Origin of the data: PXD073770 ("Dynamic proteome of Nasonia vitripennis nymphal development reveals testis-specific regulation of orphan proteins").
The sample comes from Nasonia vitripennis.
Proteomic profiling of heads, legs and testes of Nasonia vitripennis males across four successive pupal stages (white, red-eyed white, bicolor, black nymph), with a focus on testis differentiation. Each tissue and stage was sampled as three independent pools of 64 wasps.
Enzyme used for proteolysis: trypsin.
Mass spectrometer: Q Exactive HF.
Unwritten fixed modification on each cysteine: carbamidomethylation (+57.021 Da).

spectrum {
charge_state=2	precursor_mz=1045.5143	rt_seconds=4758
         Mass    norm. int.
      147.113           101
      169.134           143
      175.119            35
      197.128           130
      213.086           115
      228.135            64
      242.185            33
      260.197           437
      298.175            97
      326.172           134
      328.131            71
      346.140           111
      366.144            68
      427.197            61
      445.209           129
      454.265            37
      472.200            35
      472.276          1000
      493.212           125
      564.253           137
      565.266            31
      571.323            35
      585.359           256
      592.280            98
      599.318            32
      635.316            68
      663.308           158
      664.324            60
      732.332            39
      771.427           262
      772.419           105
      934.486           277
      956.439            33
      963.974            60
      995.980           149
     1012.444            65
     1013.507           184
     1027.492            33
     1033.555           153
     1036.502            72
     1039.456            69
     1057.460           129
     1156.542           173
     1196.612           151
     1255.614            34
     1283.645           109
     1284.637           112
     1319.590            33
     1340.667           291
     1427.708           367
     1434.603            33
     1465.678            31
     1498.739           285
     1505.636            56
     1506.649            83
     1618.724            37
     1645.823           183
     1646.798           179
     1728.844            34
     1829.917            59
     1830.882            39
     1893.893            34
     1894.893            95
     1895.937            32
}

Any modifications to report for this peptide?
Yes, modified as follows: oxidation on M4.

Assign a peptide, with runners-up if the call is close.
VPTM(ox)FASGSYVYGELPDLK
Est. probability: 99%
Other candidates: none close

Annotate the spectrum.
147.113 y1; 260.197 y2; 472.276 y4; 585.359 y5; 771.427 y7; 934.486 y8; 1033.555 y9; 1196.612 y10; 1283.645 y11; 1340.667 y12; 1427.708 y13; 1498.739 y14; 1645.823 y15; 1893.893 y17; 995.980 y18(2+); 197.128 b2; 298.175 b3; 445.209 b4; 592.280 b5; 663.308 b6; 1057.460 b10; 1156.542 b11; 1319.590 b12; 1505.636 b14; 1618.724 b15; 242.185 y2-18; 454.265 y4-18; 1728.844 y16-64; 963.974 y18-64(2+); 427.197 b4-18; 599.318 b6-64; 732.332 b7-18; 1039.456 b10-18; 169.134 a2; 635.316 a6; 1013.507 precursor-64(2+); 1036.502 precursor-18(2+); 213.086 internal PD; 326.172 internal LPD; 328.131 internal PTM(ox)-18; 346.140 internal PTM(ox); 493.212 internal PTM(ox)F; 1284.637 y11+i; 1506.649 b14+i

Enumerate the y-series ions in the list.
y1, y2, y4, y5, y7, y8, y9, y10, y11, y12, y13, y14, y15, y17 and y18.

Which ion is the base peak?
That peak, m/z 472.276, is y4: the last 4 residues (PDLK), charge 1+.

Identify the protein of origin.
Serpin domain-containing protein (A0A7M7IUW1), residues 220 to 238 (other genes whose proteins hold it: 17).

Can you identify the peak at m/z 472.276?
m/z: 472.276 | Ion: y4 | Description: the last 4 residues (PDLK), charge 1+